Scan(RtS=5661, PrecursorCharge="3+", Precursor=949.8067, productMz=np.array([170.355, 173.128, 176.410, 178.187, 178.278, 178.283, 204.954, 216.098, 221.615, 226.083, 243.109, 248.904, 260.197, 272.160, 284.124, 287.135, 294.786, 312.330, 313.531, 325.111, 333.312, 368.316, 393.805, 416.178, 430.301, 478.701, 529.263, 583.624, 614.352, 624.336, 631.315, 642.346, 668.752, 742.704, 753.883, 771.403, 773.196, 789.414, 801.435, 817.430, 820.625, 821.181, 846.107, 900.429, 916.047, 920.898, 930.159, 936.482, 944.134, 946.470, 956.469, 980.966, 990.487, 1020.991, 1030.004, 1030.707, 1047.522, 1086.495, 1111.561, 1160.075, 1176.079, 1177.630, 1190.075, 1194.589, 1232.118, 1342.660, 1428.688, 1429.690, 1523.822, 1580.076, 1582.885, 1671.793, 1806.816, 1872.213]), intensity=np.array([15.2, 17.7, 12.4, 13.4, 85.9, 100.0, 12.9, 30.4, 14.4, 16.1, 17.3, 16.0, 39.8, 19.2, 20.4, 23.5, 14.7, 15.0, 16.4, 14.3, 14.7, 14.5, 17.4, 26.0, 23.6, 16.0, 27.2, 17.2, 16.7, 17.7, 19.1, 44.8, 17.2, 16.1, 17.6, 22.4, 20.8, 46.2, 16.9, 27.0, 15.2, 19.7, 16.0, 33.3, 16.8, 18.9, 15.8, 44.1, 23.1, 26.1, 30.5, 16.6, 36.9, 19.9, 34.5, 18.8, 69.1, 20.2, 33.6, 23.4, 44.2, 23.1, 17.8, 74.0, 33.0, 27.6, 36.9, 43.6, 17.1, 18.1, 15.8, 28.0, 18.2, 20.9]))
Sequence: SQAEILFFLQNQSFFTEEEEAVLK, very strong, 99%
Chemical formula: C131H195N29O42; Calculated mass: 2846.4014 Da; Error: -1.1 ppm; Explained intensity: 42%; Protein match: Mini-ribonuclease 3 (mrnC, O31418); Precursor neutral mass: 2846.398 Da; Order taken from the database: S1-Q2, L9-Q10, N11-Q12, S13-F14, A21-V22, L23-K24
Interpreted peaks: {"b2": 216.098, "y2": 260.197, "b3": 287.135, "b4": 416.178, "y4": 430.301, "b5": 529.263, "a6": 614.352, "b6-H2O": 624.336, "b6": 642.346, "b7-H2O": 771.403, "b7": 789.414, "y7": 817.430, "b8": 936.482, "p-NH3+++": 944.134, "y8": 946.470, "y16++": 956.469, "y17-H2O++": 1020.991, "y17++": 1030.004, "y9": 1047.522, "y19++": 1160.075, "b10": 1177.630, "y10": 1194.589, "y12": 1428.688, "y12 13C": 1429.690}

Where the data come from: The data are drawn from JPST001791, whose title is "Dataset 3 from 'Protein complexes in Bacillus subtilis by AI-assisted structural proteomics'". The sample material stems from Bacillus subtilis subsp. subtilis str. 168. The sample: strain: 168; material: cells, soluble proteome; treatment: in-cell crosslinking with DSSO; extract: crosslinked peptides enriched by cation exchange and size exclusion chromatography. Proteins were digested with trypsin. What were the spectra measured on? Orbitrap Fusion Lumos.